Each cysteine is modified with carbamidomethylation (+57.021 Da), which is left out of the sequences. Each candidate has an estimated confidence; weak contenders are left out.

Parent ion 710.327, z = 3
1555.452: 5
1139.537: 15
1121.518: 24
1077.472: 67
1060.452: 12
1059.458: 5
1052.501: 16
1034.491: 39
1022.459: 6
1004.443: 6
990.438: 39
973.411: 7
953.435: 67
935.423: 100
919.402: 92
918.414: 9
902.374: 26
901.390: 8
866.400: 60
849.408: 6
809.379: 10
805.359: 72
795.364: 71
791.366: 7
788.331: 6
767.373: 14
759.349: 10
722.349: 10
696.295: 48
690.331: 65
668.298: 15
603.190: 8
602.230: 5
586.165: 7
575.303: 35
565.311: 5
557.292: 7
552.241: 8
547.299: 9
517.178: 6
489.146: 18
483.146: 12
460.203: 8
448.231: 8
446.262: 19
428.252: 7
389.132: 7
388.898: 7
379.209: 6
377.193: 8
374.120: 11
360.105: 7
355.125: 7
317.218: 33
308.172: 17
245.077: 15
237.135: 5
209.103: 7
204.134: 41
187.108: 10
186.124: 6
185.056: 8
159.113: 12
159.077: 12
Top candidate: GSDEVAHVASVSANN[Deamidated]DEEIGK
Probability correct: 98%
Modifications: deamidation on N15; Molecular formula: C86H137N25O38; Calculated mass: 2127.9556 Da; Explained intensity: 87%; Bonds covered: 14 of 20
What each peak is:
204.134: y2
317.218: y3
159.113: y3++
446.262: y4
575.303: y5
690.331: y6
805.359: y7
919.402: y8
460.203: y8++
990.438: y9
1077.472: y10
389.132: b4
696.295: b7
795.364: b8
866.400: b9
953.435: b10
1052.501: b11
1139.537: b12
186.124: y2-H2O
187.108: y2-NH3
428.252: y4-H2O
557.292: y5-H2O
788.331: y7-NH3
901.390: y8-H2O
902.374: y8-NH3
973.411: y9-NH3
1059.458: y10-H2O
1060.452: y10-NH3
935.423: b10-H2O
1034.491: b11-H2O
1121.518: b12-H2O
668.298: a7
767.373: a8
159.077: internal AS
209.103: internal AH
237.135: internal HV
245.077: internal DE
308.172: internal VAH
360.105: internal N[Deamidated]DE
374.120: internal DEE
379.209: internal AHVA
489.146: internal N[Deamidated]DEE

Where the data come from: Conditions of this sample: organism: Treponema phagedenis; material: cell pellet. Digestion was done with trypsin. Acquisition instrument: Q Exactive.